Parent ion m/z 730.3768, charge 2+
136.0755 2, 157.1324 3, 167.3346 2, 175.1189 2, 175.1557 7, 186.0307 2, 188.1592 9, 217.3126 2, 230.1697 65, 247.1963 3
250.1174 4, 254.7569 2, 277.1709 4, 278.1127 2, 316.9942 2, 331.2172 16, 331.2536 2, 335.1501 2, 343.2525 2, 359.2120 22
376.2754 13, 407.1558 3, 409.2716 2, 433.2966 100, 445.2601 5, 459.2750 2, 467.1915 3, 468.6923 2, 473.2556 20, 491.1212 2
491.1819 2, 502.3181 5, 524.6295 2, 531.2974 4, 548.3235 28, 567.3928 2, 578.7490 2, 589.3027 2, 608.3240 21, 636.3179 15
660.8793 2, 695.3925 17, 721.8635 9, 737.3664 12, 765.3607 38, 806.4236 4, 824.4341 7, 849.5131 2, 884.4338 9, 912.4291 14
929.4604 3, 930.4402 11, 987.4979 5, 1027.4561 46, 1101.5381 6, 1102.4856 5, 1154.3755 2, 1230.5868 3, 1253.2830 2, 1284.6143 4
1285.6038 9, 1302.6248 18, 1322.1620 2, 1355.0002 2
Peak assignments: 376.28 y1 | 433.30 y2 | 548.32 y3 | 695.39 y4 | 824.43 y5 | 987.50 y6 | 1101.54 y7 | 359.21 b1 | 473.26 b2 | 636.32 b3 | 765.36 b4 | 912.43 b5 | 1027.46 b6 | 531.30 y3-NH3 | 806.42 y5-H2O | 331.22 a1 | 445.26 a2 | 608.32 a3 | 737.37 a4 | 884.43 a5 | 721.86 p-NH3^2 | 250.12 internal-NY-CO | 278.11 internal-NY | 407.16 internal-NYE | 136.08 Y immonium | 230.17 tag ion
Candidates:
  [TMT6plex]-ENYEFN[Deamidated]GK[TMT6plex] - 99%
Formula: C60[13C]8H100N12[15N]2O21; Precursor mass error: -0.4 ppm; Matched intensity: 78%; Cleavages seen: 7 of 7; Taxon: Mus musculus; Observed mass: 1458.739 Da

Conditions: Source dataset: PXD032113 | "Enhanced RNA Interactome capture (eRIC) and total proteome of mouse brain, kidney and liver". The sample was sourced from Mus musculus. Organ cryosections UV-crosslinked (254 nm) or not, lysed, poly(A) RNPs captured on LNA2.T beads and RNase-eluted; SP3 digestion, TMT10plex labelling, high-pH fractionation; nano-LC C18 on Orbitrap Fusion Lumos, positive DDA. Enzymatic digestion was performed using trypsin. MS/MS acquired on Orbitrap Fusion Lumos.